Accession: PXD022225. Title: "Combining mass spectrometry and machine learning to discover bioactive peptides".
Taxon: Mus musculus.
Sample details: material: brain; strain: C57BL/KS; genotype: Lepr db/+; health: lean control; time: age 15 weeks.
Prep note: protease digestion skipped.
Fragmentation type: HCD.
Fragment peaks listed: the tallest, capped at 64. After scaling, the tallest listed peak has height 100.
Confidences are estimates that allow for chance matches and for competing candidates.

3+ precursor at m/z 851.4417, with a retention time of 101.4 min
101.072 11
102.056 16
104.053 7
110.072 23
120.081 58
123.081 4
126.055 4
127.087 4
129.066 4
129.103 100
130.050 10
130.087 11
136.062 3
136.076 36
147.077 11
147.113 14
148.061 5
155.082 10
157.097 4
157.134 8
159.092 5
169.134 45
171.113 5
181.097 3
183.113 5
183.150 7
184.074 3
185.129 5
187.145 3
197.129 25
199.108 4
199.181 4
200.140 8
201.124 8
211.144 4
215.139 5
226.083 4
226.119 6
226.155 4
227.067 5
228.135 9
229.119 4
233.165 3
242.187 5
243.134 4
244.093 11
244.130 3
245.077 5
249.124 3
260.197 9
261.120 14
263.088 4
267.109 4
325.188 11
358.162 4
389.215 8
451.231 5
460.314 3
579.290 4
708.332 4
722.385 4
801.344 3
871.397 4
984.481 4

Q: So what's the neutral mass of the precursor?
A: In daltons, 2551.303, from (m/z − 1.00728) × 3.

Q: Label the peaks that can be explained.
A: 147.077 y1 +Q, 261.120 y2 +N, 389.215 y3 +K, 722.385 y6 +SFV, 185.129 b2 +AL, 451.231 b4 +EH, 226.119 b4^2+, 579.290 b5 +Q, 708.332 b6 +E, 871.397 b7 +Y, 984.481 b8 +I, 129.066 y1-H2O, 130.050 y1-NH3, 244.093 y2-NH3, 157.134 a2, 358.162 internal LED, 101.072 imm. Q, 102.056 imm. E, 110.072 imm. H, 120.081 imm. F, 136.076 imm. Y

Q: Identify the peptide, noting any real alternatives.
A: ALEHQEYITFLEDLKSFVKNQ
Match probability: 0.99

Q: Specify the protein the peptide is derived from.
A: Complement component 1 Q subcomponent-binding protein, mitochondrial (C1qbp, O35658), residues 258 to 278.

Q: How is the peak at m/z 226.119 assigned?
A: The peak at m/z 226.119 is b4^2+: the first 4 residues (ALEH), charge 2+.

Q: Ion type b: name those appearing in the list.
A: b2, b4, b5, b6, b7 and b8.

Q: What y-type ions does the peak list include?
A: y1, y2, y3 and y6.